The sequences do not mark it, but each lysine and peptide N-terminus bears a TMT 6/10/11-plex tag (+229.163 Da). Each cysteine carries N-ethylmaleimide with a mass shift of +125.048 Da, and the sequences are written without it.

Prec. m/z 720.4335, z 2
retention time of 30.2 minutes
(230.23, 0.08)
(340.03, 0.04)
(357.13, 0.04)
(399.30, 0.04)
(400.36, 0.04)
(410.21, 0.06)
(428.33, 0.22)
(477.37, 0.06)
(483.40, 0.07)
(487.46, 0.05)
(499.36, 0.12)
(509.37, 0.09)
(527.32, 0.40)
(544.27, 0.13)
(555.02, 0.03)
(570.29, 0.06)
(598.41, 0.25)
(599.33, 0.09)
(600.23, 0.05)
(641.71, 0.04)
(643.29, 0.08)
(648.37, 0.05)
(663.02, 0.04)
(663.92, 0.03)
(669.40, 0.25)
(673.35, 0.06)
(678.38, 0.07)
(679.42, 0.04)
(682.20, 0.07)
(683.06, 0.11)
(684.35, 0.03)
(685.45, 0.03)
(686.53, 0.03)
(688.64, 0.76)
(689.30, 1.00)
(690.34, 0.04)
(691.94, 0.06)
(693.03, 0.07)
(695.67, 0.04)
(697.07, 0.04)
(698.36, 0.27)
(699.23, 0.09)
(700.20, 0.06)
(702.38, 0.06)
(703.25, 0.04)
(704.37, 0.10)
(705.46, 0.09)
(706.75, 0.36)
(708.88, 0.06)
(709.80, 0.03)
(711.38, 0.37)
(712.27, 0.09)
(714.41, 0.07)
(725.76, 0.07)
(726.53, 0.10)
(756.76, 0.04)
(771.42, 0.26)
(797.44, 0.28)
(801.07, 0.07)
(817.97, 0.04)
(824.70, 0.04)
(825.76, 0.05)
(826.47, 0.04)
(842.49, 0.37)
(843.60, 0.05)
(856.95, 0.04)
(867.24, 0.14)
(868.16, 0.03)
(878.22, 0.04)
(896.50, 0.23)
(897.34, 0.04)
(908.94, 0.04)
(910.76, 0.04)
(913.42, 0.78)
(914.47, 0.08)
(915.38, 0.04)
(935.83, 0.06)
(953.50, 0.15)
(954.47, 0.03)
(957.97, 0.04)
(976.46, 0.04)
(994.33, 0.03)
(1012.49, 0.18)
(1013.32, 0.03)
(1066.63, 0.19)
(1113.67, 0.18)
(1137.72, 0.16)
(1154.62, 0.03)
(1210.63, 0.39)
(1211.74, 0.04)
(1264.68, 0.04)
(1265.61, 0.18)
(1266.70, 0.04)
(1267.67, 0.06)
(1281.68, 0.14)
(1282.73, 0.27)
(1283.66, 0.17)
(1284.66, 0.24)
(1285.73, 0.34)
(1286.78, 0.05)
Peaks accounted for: 913.42 = y10+; 527.32 = b3+; 711.38 = precursor-H2O++; 842.49 = y9+; 797.44 = b7+; 771.42 = y8+; 598.41 = b4+; 669.40 = b5+; 896.50 = b8+; 428.33 = b2+; 1066.63 = b10+; 1113.67 = y12+; 1012.49 = y11+; 1265.61 = b12+; 1137.72 = b11+; 953.50 = b9+; 544.27 = y5+; 499.36 = a3+; 726.53 = b6+; 509.37 = b3-H2O+; 599.33 = b4+ iso1; 914.47 = y10+ iso1; 643.29 = y6+; 714.41 = y7+; 410.21 = b2-H2O+; 570.29 = a4+; 843.60 = y9+ iso1; 1266.70 = b12+ iso1; 897.34 = b8+ iso1; 357.13 = y3-NH3+; 954.47 = b9+ iso1; 1013.32 = y11+ iso1
Peptide candidates:
  PTVAAGAVGLAQR (99%)
Mods: only the fixed ones; Formula: C60[13C]4H111N18[15N]O18; Calculated mass: 1438.8459 Da; Precursor error: +4.5 ppm; Species: Mus musculus; Stretches of unproven order: none

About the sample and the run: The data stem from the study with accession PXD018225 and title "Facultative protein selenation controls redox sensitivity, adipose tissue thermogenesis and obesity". The biological source of the sample is Mus musculus. Digest: trypsin. Fragmentation by CID; spectra measured on LTQ Orbitrap Velos. MS2 resolution: low (0.5 m/z tolerance).